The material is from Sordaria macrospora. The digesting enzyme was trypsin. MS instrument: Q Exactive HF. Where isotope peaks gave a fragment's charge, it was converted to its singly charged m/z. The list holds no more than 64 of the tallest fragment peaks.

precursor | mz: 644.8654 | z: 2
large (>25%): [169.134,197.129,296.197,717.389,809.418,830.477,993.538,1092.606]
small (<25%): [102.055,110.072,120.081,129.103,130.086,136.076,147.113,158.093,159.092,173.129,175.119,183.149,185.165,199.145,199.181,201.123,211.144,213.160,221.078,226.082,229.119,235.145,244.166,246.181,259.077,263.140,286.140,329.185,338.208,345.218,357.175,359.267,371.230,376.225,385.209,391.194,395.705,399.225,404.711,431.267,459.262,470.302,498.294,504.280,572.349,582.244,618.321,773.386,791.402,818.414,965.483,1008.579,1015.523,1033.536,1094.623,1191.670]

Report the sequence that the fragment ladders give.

From precursor m/z 644.8654 and charge 2+, the neutral mass comes to 1287.716 Da.

The y ladder begins at 19.018 (water plus a proton) and is read from the C-terminus:
y1 175.119: +156.101 = R
y3 391.194: +216.075 = tentatively D + T, or E + S, order unknown
y4 504.280: +113.086 = L/I
y5 618.321: +114.041 = N
y6 717.389: +99.068 = V
y7 830.477: +113.088 = L/I
y8 993.538: +163.061 = Y
y9 1092.606: +99.068 = V
y10 1191.670: +99.064 = V
From the final y ion to the full peptide (MH+): 97.05 = P

With a proton (1.007) as the starting point, the b ladder from the N-terminus reads:
b2 197.129: +196.122 = tentatively P + V, order unknown
b3 296.197: +99.068 = V
b4 459.262: +163.065 = Y
b5 572.349: +113.087 = L/I

Reading, N- to C-terminus: PVVYLVNL(216.075 Da)R (unresolved stretches are given as masses). Mass does not tell L from I, so L stands for either.

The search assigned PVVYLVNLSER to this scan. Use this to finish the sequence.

Gap 216.075 -> SE (216.075)
The whole peptide comes to 1287.719 Da, against 1287.716 measured.

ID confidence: high, 99%
Identified fragments: 102.055 is immonium E, 136.076 is immonium Y, 158.093 is y_1-NH3, 169.134 is a_2, 173.129 is internal LS-CO, 175.119 is y_1, 185.165 is internal LV-CO, 197.129 is b_2, 199.145 is internal VV, 201.123 is internal LS, 213.160 is internal LV, 235.145 is internal VY-CO, 263.140 is internal VY, 296.197 is b_3, 376.225 is internal VYL, 391.194 is y_3, 431.267 is a_4, 459.262 is b_4, 504.280 is y_4, 572.349 is b_5, 618.321 is y_5, 717.389 is y_6, 830.477 is y_7, 993.538 is y_8, 1092.606 is y_9, 1191.670 is y_10